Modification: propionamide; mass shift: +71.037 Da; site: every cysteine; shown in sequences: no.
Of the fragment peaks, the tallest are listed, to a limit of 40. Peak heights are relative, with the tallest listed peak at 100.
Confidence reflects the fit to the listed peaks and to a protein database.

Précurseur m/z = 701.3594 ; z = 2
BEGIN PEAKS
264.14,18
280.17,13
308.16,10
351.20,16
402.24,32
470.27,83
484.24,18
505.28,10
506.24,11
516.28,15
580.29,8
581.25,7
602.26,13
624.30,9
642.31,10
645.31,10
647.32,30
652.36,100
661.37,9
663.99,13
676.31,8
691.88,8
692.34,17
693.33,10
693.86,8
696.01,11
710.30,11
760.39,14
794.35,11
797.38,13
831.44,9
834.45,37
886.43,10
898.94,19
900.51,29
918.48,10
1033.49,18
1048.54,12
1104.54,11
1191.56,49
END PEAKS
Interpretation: PISADSAIMNPASK
Confidence in the match: almost certain
Chemical formula: C59H100N16O21S
Calculated mass: 1400.6970 Da
Intensity explained: 38%
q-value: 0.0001
Measured neutral mass: 1400.704 Da
Marked peaks:
BEGIN PEAKS
264.14,18 (?)
280.17,13 (b3-H2O)
308.16,10 (?)
351.20,16 (b4-H2O)
402.24,32 (y4)
470.27,83 (?)
484.24,18 (b5)
505.28,10 (?)
506.24,11 (?)
516.28,15 (y5)
580.29,8 (?)
581.25,7 (?)
602.26,13 (?)
624.30,9 (b7-H2O)
642.31,10 (b7)
645.31,10 (?)
647.32,30 (y6)
652.36,100 (?)
661.37,9 (?)
663.99,13 (?)
676.31,8 (?)
691.88,8 (?)
692.34,17 (p-H2O^2)
693.33,10 (?)
693.86,8 (?)
696.01,11 (?)
710.30,11 (?)
760.39,14 (y7)
794.35,11 (?)
797.38,13 (?)
831.44,9 (y8)
834.45,37 (?)
886.43,10 (b9)
898.94,19 (?)
900.51,29 (?)
918.48,10 (y9)
1033.49,18 (y10)
1048.54,12 (?)
1104.54,11 (y11)
1191.56,49 (y12)
END PEAKS

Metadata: Sample source (organism): Homo sapiens. Sample details: material: cerebral cortex; clinical group: Alzheimer disease; extract: sarkosyl-insoluble fraction. Enzyme: trypsin. Acquisition instrument: timsTOF Pro.